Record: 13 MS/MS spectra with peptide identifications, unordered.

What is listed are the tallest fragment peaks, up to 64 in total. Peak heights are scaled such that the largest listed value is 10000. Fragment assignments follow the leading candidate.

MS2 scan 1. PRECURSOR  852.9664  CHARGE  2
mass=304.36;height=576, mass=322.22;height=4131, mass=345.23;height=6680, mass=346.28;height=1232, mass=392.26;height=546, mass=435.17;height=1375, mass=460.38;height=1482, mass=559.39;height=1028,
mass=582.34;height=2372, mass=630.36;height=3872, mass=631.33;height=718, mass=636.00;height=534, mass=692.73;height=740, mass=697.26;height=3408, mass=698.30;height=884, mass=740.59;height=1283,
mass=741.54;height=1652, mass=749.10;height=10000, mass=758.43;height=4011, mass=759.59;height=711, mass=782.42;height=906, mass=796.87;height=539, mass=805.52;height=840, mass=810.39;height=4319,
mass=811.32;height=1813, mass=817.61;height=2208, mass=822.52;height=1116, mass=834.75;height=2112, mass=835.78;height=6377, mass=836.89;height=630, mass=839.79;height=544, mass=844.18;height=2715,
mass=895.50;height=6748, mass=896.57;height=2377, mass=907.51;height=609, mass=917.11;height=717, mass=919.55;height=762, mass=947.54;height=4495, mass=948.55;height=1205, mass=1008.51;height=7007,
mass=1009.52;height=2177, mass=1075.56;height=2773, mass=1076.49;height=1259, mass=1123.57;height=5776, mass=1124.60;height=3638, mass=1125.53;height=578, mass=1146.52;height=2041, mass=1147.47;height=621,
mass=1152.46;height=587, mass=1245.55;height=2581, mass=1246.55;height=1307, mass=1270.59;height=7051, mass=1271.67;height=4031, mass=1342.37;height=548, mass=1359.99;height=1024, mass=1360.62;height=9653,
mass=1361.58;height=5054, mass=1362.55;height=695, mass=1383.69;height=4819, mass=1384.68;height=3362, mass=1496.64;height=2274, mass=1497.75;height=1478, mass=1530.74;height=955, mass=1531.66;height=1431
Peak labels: 345.23 = y3 +GLR, 460.38 = y4 +D, 559.39 = y5 +V, 630.36 = y6 +A, 758.43 = y7 +Q, 895.50 = y8 +H, 1008.51 = y9 +L, 1123.57 = y10 +D, 1270.59 = y11 +F, 636.00 = y11^2, 1383.69 = y12 +L, 749.10 = y13^2 +L, 817.61 = y14^2 +H, 322.22 = b3 +AHL, 435.17 = b4 +L, 582.34 = b5 +F, 697.26 = b6 +D, 810.39 = b7 +L, 947.54 = b8 +H, 1075.56 = b9 +Q, 1146.52 = b10 +A, 1245.55 = b11 +V, 1360.62 = b12 +D, 1530.74 = b14 +GL, 304.36 = b3-18, 782.42 = a7, 919.55 = a8, 844.18 = prec-18^2, 631.33 = y6 iso1, 698.30 = b6 iso1, 759.59 = y7 iso1, 811.32 = b7 iso1, 896.57 = y8 iso1, 948.55 = b8 iso1, 1009.52 = y9 iso1, 1076.49 = b9 iso1, 1124.60 = y10 iso1, 1147.47 = b10 iso1, 1246.55 = b11 iso1, 1271.67 = y11 iso1, 1361.58 = b12 iso1, 1384.68 = y12 iso1
Sequences that fit:
* AHLLFDLHQAVDGLR	very high
Error: +4.4 ppm
Intensity explained: 83%
Bond coverage: 13 of 14
Order not shown by the fragments: G13-L14

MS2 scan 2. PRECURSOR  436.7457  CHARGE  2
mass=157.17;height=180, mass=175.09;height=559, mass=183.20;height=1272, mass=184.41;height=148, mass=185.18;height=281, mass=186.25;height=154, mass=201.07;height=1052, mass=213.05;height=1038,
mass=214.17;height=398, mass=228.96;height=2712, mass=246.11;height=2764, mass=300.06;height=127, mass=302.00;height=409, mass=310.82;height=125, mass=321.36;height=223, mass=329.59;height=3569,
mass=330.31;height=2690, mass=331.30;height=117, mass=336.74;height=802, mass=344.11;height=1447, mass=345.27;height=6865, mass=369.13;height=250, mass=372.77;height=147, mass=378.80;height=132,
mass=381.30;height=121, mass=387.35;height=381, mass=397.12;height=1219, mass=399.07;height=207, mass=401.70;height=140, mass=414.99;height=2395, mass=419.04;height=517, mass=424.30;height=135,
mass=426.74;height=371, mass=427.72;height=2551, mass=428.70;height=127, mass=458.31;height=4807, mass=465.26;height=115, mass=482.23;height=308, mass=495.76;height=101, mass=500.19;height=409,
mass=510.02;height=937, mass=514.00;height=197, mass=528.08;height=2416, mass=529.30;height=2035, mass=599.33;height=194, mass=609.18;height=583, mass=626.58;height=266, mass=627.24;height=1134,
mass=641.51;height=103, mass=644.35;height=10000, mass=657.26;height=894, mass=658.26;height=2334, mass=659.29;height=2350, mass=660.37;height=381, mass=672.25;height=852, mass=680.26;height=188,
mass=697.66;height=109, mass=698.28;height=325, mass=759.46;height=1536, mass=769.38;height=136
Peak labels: 175.09 = y1 +R, 246.11 = y2 +A, 345.27 = y3 +V, 458.31 = y4 +L, 644.35 = y6 +DA, 759.46 = y7 +D, 228.96 = b2 +LD, 344.11 = b3 +D, 414.99 = b4 +A, 528.08 = b5 +L, 627.24 = b6 +V, 698.28 = b7 +A, 397.12 = b4-18, 609.18 = b6-18, 201.07 = a2, 500.19 = a5, 427.72 = prec-18^2
Sequences that fit:
* LDDALVAR	very high
Error: +0.6 ppm
Intensity explained: 63%
Bond coverage: 7 of 7
Order not shown by the fragments: none

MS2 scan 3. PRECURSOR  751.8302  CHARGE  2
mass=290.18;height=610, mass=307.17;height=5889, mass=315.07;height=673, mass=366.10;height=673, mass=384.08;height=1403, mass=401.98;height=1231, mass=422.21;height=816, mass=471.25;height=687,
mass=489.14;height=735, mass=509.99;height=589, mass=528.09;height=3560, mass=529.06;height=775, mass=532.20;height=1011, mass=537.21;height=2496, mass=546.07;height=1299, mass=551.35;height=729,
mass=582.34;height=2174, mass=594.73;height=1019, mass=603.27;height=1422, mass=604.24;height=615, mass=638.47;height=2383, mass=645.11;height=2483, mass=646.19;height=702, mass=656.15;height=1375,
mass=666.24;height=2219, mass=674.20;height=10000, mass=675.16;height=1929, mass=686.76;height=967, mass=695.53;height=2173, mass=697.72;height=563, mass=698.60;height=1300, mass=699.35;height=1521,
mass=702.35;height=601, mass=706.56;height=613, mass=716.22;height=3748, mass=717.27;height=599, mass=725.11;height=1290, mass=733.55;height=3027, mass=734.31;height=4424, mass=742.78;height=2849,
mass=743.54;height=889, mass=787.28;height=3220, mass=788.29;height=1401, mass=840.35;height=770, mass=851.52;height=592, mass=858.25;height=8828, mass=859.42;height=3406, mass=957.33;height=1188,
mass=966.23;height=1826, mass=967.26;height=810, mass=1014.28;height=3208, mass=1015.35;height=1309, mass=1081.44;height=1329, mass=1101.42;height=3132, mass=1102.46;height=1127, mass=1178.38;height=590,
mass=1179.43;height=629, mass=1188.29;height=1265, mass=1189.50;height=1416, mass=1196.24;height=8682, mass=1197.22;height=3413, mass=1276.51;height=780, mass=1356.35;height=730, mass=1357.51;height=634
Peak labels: 307.17 = y2 +C[Carbamidomethyl]K, 422.21 = y3 +D, 537.21 = y4 +D, 674.20 = y5 +H, 787.28 = y6 +I, 858.25 = y7 +A, 957.33 = y8 +V, 1014.28 = y9 +G, 1101.42 = y10 +S, 551.35 = y10^2, 1188.29 = y11 +S, 594.73 = y11^2, 638.47 = y12^2 +S, 695.53 = y13^2 +N, 315.07 = b3 +[Acetyl]-ANS, 401.98 = b4 +S, 489.14 = b5 +S, 546.07 = b6 +G, 645.11 = b7 +V, 716.22 = b8 +A, 966.23 = b10 +IH, 1081.44 = b11 +D, 1196.24 = b12 +D, 1356.35 = b13 +C[Carbamidomethyl], 290.18 = y2-17, 656.15 = y5-18, 840.35 = y7-18, 384.08 = b4-18, 471.25 = b5-18, 528.09 = b6-18, 699.35 = b8-17, 1178.38 = b12-18, 1179.43 = b12-17, 742.78 = prec-18^2, 646.19 = b7 iso1, 675.16 = y5 iso1, 717.27 = b8 iso1, 788.29 = y6 iso1, 859.42 = y7 iso1, 967.26 = b10 iso1, 1015.35 = y9 iso1, 1102.46 = y10 iso1, 1197.22 = b12 iso1, 1357.51 = b13 iso1
Sequences that fit:
* [Acetyl]-ANSSSGVAIHDDC[Carbamidomethyl]K	very high
Error: -0.6 ppm
Intensity explained: 79%
Bond coverage: 13 of 13
Order not shown by the fragments: none

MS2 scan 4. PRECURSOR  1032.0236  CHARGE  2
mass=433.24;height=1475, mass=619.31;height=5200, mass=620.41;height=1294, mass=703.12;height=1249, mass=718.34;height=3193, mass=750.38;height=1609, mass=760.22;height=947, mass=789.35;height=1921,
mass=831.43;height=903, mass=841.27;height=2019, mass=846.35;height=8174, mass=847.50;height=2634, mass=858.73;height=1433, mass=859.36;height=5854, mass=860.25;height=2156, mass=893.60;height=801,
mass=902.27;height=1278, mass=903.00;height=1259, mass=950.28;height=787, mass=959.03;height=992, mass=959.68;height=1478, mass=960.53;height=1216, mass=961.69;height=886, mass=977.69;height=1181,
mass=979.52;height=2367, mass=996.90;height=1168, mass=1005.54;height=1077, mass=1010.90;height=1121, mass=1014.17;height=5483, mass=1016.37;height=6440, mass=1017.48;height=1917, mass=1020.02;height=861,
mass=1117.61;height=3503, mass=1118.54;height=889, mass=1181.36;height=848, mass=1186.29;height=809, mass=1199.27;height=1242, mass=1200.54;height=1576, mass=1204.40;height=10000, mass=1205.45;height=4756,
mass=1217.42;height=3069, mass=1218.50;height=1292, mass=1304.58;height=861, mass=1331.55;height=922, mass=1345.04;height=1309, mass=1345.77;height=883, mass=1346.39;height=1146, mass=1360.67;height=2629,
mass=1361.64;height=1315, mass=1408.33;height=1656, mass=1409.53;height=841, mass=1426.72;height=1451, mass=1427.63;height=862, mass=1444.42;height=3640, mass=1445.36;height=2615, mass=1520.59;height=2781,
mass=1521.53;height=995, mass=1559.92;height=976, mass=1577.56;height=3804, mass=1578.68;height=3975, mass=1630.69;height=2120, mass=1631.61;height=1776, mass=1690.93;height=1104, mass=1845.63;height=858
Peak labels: 433.24 = y4, 619.31 = y5 +W, 718.34 = y6 +V, 789.35 = y7 +A, 846.35 = y8 +G, 1016.37 = y10 +GL, 1117.61 = y11 +T, 1204.40 = y12 +S, 1360.67 = y14 +GV, 1520.59 = y15 +C[Carbamidomethyl], 1577.56 = y16 +G, 1690.93 = y17 +L, 703.12 = b6, 760.22 = b7 +G, 859.36 = b8 +V, 1217.42 = b12, 1345.77 = b14 +GA, 1444.42 = b15 +V, 1630.69 = b16 +W, 1845.63 = b18 +NT, 841.27 = b8-18, 1426.72 = b15-18, 831.43 = a8, 620.41 = y5 iso1, 847.50 = y8 iso1, 860.25 = b8 iso1, 1017.48 = y10 iso1, 1118.54 = y11 iso1, 1205.45 = y12 iso1, 1218.50 = b12 iso1, 1361.64 = y14 iso1, 1427.63 = b15-18 iso1, 1445.36 = b15 iso1, 1521.53 = y15 iso1, 1578.68 = y16 iso1, 1631.61 = b16 iso1
Sequences that fit:
* VC[Carbamidomethyl]LLGC[Carbamidomethyl]GVSTGLGAVWNTAK	very high
Error: -0.6 ppm
Intensity explained: 73%
Bond coverage: 14 of 19
Order not shown by the fragments: V1-L3, G11-L12, N17-T18, A19-K20

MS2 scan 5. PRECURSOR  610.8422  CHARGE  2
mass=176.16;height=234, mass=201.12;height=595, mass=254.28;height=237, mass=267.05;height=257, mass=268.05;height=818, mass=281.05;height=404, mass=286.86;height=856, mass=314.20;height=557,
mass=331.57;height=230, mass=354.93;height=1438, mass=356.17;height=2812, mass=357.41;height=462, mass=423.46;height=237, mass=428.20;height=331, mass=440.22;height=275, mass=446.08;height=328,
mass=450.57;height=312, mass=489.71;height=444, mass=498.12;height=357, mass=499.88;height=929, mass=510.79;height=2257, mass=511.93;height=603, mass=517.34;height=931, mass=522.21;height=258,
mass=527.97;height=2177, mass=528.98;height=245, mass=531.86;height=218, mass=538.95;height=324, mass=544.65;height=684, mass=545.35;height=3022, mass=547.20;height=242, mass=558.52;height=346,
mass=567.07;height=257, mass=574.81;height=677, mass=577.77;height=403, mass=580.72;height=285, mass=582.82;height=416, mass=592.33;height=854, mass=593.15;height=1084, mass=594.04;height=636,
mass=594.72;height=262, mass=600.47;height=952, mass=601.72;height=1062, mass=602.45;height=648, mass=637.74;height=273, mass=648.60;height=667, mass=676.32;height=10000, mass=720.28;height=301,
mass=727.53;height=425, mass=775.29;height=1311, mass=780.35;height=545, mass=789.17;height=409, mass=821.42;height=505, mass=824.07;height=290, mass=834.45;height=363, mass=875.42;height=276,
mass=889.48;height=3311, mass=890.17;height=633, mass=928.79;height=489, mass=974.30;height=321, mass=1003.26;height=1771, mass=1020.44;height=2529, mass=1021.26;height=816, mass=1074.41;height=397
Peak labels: 676.32 = y6, 775.29 = y7 +V, 889.48 = y8 +N, 1020.44 = y9 +M, 510.79 = y9^2, 446.08 = b4, 545.35 = b5 +V, 789.17 = b7 +PF, 1003.26 = b9 +TL, 1074.41 = b10 +A, 428.20 = b4-18, 527.97 = b5-17, 601.72 = prec-18^2, 528.98 = b5-17 iso1, 1021.26 = y9 iso1
Sequences that fit:
* SLMNVPFTLAK	very high
Error: +5.2 ppm
Intensity explained: 53%
Bond coverage: 7 of 10
Order not shown by the fragments: S1-L2, P6-F7, T8-L9

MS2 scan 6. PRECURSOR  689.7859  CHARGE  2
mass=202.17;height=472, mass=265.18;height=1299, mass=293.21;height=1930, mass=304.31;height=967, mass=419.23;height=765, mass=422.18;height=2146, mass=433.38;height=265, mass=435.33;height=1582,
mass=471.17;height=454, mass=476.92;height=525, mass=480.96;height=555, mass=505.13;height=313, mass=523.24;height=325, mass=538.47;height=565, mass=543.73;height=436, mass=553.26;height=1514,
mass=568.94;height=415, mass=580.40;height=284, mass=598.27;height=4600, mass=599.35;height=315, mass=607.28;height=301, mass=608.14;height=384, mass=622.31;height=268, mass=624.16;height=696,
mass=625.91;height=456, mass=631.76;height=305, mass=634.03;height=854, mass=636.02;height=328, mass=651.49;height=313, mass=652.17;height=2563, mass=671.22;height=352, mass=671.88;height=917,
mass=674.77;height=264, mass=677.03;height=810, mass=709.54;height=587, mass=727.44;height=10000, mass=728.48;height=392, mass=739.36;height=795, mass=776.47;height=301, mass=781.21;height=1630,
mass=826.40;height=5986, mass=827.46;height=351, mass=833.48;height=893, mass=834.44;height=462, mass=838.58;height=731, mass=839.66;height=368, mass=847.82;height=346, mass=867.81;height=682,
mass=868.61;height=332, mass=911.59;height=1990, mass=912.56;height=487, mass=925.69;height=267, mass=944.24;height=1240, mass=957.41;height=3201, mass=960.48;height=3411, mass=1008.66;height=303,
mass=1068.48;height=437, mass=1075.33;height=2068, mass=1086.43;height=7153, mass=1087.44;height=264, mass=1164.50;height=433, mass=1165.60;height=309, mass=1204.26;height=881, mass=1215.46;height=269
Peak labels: 304.31 = y2 +ER, 435.33 = y3 +M, 598.27 = y4 +Y, 727.44 = y5 +E, 826.40 = y6 +V, 957.41 = y7 +M, 1086.43 = y8 +E, 543.73 = y8^2, 1215.46 = y9 +E, 293.21 = b2 +YE, 422.18 = b3 +E, 553.26 = b4 +M, 652.17 = b5 +V, 781.21 = b6 +E, 944.24 = b7 +Y, 1075.33 = b8 +M, 1204.26 = b9 +E, 580.40 = y4-18, 1068.48 = y8-18, 265.18 = a2, 599.35 = y4 iso1, 728.48 = y5 iso1, 827.46 = y6 iso1, 1087.44 = y8 iso1
Sequences that fit:
* YEEMVEYMER	very high
Error: -0.6 ppm
Intensity explained: 69%
Bond coverage: 9 of 9
Order not shown by the fragments: none

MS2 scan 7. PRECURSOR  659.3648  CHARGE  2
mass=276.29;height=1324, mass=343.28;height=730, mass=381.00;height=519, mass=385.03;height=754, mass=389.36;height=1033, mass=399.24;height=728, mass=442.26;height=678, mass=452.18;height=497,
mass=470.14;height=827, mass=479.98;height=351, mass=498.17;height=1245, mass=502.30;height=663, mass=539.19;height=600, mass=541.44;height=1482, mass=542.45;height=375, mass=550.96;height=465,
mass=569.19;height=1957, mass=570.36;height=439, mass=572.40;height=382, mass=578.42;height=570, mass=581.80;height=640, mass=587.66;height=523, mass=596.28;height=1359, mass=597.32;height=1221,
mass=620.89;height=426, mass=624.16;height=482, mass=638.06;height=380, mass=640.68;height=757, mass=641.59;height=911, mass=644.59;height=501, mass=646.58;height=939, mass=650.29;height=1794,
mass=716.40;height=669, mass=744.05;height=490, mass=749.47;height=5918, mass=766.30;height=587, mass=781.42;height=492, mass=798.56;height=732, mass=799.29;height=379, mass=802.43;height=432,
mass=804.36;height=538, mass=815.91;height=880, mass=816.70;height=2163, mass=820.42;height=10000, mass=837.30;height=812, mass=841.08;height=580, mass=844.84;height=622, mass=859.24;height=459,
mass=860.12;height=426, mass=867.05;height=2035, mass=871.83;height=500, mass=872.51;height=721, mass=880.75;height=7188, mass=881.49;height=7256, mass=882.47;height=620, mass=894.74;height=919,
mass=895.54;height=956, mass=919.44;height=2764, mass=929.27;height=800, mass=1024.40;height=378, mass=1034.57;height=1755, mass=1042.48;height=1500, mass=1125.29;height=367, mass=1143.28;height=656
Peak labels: 276.29 = y2 +TR, 389.36 = y3 +I, 502.30 = y4 +L, 749.47 = y6 +SC[Carbamidomethyl], 820.42 = y7 +A, 919.44 = y8 +V, 1034.57 = y9 +D, 399.24 = b4, 498.17 = b5 +V, 569.19 = b6 +A, 929.27 = b9 +SC[Carbamidomethyl]L, 1042.48 = b10 +I, 802.43 = y7-18, 1024.40 = b10-18, 470.14 = a5, 650.29 = prec-18^2, 570.36 = b6 iso1
Sequences that fit:
* LGLDVASC[Carbamidomethyl]LITR	very high
Error: +2.1 ppm
Intensity explained: 42%
Bond coverage: 7 of 11
Order not shown by the fragments: L1-L3, S7-C8, T11-R12

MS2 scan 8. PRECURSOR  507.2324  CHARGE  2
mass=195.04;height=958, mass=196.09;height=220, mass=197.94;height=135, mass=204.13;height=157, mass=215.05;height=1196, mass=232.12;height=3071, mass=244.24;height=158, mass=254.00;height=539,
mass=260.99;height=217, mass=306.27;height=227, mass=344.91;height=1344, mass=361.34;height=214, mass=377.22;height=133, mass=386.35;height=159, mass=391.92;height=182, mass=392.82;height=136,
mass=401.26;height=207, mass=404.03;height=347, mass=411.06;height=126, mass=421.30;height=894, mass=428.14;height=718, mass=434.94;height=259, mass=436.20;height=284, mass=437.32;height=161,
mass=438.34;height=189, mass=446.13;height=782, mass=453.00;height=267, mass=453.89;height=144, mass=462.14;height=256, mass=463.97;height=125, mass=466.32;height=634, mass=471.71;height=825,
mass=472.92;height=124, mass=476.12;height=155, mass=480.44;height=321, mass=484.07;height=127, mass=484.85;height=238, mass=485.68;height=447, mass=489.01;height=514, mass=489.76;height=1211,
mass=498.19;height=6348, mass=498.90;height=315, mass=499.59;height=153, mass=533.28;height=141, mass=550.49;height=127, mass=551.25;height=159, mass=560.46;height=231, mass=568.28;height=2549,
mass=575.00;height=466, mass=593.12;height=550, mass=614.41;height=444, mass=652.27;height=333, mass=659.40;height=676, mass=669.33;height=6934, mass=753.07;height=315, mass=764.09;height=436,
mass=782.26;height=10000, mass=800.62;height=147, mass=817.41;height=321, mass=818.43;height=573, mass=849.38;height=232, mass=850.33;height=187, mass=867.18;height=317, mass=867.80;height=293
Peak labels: 260.99 = y2 +NK, 421.30 = y3 +C[Carbamidomethyl], 568.28 = y4 +F, 669.33 = y5 +T, 782.26 = y6 +L, 471.71 = y7^2 +C[Carbamidomethyl], 232.12 = b2 +AC[Carbamidomethyl], 344.91 = b3 +L, 446.13 = b4 +T, 593.12 = b5 +F, 867.18 = b7 +C[Carbamidomethyl]N, 652.27 = y5-17, 215.05 = b2-17, 428.14 = b4-18, 849.38 = b7-18, 498.19 = prec-18^2
Sequences that fit:
* AC[Carbamidomethyl]LTFC[Carbamidomethyl]NK	very high
Error: +3.2 ppm
Intensity explained: 72%
Bond coverage: 7 of 7
Order not shown by the fragments: none

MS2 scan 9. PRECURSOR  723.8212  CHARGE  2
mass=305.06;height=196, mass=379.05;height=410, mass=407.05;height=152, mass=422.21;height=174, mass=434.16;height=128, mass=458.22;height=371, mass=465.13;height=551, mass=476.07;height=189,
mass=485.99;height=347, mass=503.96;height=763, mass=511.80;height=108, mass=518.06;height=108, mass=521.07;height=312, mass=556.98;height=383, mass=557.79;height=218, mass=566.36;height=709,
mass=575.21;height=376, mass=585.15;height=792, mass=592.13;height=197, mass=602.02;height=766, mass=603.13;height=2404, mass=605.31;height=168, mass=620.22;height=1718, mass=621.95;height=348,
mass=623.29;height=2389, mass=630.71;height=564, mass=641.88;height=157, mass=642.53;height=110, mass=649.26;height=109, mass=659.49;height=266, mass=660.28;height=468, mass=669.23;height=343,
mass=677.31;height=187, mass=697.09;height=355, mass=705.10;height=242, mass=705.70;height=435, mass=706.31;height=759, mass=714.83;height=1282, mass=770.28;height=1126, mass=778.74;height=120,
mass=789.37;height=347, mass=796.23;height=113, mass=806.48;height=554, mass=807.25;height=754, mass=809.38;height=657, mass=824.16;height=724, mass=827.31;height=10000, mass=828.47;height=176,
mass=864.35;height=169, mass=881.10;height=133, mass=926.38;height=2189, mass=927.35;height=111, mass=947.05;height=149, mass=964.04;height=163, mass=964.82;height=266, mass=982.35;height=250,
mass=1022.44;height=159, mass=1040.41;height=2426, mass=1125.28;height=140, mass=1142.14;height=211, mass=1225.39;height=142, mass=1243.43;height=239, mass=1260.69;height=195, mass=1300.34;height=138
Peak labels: 465.13 = y4, 623.29 = y6 +GT, 770.28 = y7 +F, 827.31 = y8 +G, 926.38 = y9 +V, 1040.41 = y10 +N, 630.71 = y12^2 +GY, 521.07 = b5, 620.22 = b6 +V, 824.16 = b8 +GF, 982.35 = b10 +GT, 1243.43 = b12 +C[Carbamidomethyl]T, 809.38 = y8-18, 603.13 = b6-17, 660.28 = b7-17, 807.25 = b8-17, 379.05 = a4, 714.83 = prec-18^2, 828.47 = y8 iso1, 927.35 = y9 iso1
Sequences that fit:
* GEGYNVGFGTC[Carbamidomethyl]TGK	very high
Error: +2.3 ppm
Intensity explained: 70%
Bond coverage: 8 of 13
Order not shown by the fragments: G1-E2, G3-Y4, G9-T10, C11-T12, G13-K14

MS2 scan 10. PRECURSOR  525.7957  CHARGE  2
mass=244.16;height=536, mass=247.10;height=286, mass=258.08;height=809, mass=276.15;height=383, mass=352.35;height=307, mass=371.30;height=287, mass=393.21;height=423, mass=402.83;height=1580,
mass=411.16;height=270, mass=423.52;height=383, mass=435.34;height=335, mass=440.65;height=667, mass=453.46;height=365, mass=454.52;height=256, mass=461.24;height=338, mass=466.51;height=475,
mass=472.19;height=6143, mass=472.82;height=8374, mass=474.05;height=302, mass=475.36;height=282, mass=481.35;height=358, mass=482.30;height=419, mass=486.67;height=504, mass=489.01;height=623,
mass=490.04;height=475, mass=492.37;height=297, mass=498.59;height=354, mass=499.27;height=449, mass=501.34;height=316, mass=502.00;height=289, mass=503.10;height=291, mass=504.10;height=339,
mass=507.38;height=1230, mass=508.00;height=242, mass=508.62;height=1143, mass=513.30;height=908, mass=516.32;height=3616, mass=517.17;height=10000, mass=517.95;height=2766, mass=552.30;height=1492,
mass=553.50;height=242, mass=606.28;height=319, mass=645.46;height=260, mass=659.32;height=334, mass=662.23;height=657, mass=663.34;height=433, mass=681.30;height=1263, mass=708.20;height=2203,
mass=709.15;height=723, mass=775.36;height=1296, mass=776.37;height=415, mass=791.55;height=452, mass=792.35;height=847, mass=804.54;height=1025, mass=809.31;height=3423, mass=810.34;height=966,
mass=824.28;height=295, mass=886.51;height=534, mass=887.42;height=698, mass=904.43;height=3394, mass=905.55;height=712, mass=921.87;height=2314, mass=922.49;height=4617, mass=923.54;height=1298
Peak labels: 276.15 = y2 +EK, 552.30 = y4 +YL, 681.30 = y5 +E, 809.31 = y6 +Q, 922.49 = y7 +L, 499.27 = b4, 662.23 = b5 +Y, 775.36 = b6 +L, 904.43 = b7 +E, 258.08 = y2-18, 792.35 = y6-17, 482.30 = b4-17, 886.51 = b7-18, 887.42 = b7-17, 517.17 = prec-18^2, 776.37 = b6 iso1, 810.34 = y6 iso1, 905.55 = b7 iso1, 923.54 = y7 iso1
Sequences that fit:
* KLQEYLEK	very high
Error: +1.1 ppm
Intensity explained: 43%
Bond coverage: 7 of 7
Order not shown by the fragments: none

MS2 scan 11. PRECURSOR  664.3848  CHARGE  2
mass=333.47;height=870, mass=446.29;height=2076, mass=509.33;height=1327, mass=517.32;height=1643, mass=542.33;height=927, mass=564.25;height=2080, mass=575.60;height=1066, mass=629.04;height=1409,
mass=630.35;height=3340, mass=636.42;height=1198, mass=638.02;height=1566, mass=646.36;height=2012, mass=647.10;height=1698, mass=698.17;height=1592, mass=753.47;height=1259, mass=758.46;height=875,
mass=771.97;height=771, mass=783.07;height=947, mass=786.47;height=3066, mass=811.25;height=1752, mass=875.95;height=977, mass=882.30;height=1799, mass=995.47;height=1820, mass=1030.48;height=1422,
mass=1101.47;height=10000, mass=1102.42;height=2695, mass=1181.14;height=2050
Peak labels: 446.29 = y3 +LWK, 517.32 = y4 +A, 630.35 = y5 +L, 786.47 = y7 +GV, 1030.48 = y9 +DE, 1101.47 = y10 +A, 542.33 = b5, 698.17 = b7 +GV, 811.25 = b8 +L, 882.30 = b9 +A, 995.47 = b10 +L, 1102.42 = y10 iso1
Sequences that fit:
* IIADEGVLALWK	very high
Error: +0.2 ppm
Intensity explained: 62%
Bond coverage: 7 of 11
Order not shown by the fragments: D4-E5, G6-V7, W11-K12

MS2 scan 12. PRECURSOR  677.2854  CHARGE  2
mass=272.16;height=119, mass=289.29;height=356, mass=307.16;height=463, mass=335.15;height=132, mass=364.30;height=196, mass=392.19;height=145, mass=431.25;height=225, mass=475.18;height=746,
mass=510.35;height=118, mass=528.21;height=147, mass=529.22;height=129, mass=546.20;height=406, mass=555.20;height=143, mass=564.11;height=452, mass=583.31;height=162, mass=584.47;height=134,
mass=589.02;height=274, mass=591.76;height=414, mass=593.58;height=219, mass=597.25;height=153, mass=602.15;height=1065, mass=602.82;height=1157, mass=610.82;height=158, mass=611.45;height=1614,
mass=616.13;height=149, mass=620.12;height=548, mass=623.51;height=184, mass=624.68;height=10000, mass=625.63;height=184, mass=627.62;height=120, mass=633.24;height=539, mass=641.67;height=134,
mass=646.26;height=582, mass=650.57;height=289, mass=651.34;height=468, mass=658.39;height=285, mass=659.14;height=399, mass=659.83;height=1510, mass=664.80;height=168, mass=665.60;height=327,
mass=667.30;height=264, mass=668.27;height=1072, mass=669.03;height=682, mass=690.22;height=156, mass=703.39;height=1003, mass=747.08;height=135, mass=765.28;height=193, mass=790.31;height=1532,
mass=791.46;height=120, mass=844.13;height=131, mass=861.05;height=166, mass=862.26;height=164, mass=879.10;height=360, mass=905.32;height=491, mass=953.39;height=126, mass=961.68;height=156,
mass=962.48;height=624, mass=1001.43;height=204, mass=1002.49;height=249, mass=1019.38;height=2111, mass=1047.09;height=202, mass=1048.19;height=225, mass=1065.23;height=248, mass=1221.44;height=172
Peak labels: 289.29 = y2 +RN, 475.18 = y3 +W, 646.26 = y5 +GN, 703.39 = y6 +G, 790.31 = y7 +S, 905.32 = y8 +D, 962.48 = y9 +G, 1019.38 = y10 +G, 591.76 = y11^2 +Y, 620.12 = y12^2 +G, 564.11 = b7, 765.28 = b10 +SGG, 1065.23 = b12 +NW, 1001.43 = y10-18, 431.25 = b6-18, 546.20 = b7-18, 633.24 = b8-18, 307.16 = a4, 611.45 = b13^2 or y12-18^2, 668.27 = prec-18^2, 791.46 = y7 iso1
Sequences that fit:
* GGGYGGDSGGNWRN	very high
Error: +5.1 ppm
Intensity explained: 39%
Bond coverage: 11 of 13
Order not shown by the fragments: R13-N14

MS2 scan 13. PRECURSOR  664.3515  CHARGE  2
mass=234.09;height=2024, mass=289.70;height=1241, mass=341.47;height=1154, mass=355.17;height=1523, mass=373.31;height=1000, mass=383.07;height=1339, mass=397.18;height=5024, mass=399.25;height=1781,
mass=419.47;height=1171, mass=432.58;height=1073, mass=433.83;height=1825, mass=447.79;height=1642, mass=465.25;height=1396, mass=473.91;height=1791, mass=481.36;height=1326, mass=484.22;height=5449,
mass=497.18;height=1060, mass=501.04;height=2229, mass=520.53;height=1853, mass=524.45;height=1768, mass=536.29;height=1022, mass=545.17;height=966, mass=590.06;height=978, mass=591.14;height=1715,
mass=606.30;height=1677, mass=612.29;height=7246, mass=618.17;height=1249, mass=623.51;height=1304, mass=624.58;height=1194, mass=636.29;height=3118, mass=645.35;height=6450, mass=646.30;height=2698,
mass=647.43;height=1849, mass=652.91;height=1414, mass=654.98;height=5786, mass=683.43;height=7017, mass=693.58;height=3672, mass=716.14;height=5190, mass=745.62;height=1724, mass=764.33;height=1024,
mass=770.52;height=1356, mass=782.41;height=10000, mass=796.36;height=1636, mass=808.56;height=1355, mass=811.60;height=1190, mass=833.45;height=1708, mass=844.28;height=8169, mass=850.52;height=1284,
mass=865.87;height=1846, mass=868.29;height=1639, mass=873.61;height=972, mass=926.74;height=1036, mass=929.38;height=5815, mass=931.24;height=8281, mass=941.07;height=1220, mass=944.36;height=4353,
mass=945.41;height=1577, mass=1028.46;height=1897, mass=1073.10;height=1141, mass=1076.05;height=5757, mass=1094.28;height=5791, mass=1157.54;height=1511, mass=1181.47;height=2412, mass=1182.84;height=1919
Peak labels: 234.09 = y2 +SK, 397.18 = y3 +Y, 484.22 = y4 +S, 612.29 = y5 +Q, 683.43 = y6 +A, 782.41 = y7 +V, 929.38 = y8 +F, 465.25 = y8^2, 1028.46 = y9 +V, 1157.54 = y10 +E, 636.29 = y11^2 +L, 399.25 = b4, 645.35 = b6 +FV, 716.14 = b7 +A, 844.28 = b8 +Q, 931.24 = b9 +S, 1094.28 = b10 +Y, 1181.47 = b11 +S, 764.33 = y7-18, 654.98 = prec-18^2, 646.30 = b6 iso1
Sequences that fit:
* GLEVFVAQSYSK	very high
Error: +4.9 ppm
Intensity explained: 58%
Bond coverage: 11 of 11
Order not shown by the fragments: none

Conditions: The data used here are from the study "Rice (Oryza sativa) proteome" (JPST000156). organism=Oryza sativa. Proteolysis was carried out with trypsin. Run on LTQ Orbitrap. Fragments were measured at unit resolution, so match them within 0.5 m/z.